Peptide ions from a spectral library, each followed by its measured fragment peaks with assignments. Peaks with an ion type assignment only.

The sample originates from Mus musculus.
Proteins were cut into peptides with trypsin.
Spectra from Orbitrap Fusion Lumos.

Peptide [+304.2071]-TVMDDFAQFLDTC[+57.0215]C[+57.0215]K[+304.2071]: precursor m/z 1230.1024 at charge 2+
101.072|0.063 (Q immonium)
120.081|0.135 (F immonium)
305.215|0.536 (cleaved tag)
347.173|0.060 (int FAQ)
378.268|0.178 (a1)
406.263|0.984 (b1)
451.321|0.406 (y1)
477.340|0.157 (a2)
487.323|0.178 (b2-H2O)
505.332|0.517 (b2)
611.352|0.464 (y2)
636.370|0.320 (b3)
751.398|0.487 (b4)
771.386|0.425 (y3)
866.428|1.000 (b5)
872.428|0.589 (y4)
985.505|0.175 (a6)
987.458|0.256 (y5)
1013.497|0.428 (b6)
1084.536|0.312 (b7)
1100.546|0.172 (y6)
1101.547|0.207 (y6 iso1)
1212.591|0.242 (b8)
1213.588|0.266 (b8 iso1)
1247.619|0.206 (y7)
1359.656|0.164 (b9)
Assignment confidence: 99%

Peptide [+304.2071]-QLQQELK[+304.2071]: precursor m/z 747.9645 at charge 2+
305.216|0.532 (cleaved tag)
405.280|0.247 (a1)
433.275|1.000 (b1)
451.323|0.774 (y1)
518.366|0.174 (a2)
546.356|0.491 (b2)
564.407|0.548 (y2)
646.426|0.242 (a3)
674.420|0.596 (b3)
675.435|0.171 (y3-H2O)
693.448|0.396 (y3)
802.478|0.326 (b4)
804.486|0.140 (y4-NH3)
821.508|0.379 (y4)
931.523|0.642 (b5)
932.543|0.150 (y5-NH3)
1044.614|0.253 (b6)
1062.653|0.299 (y6)
Assignment confidence: 99%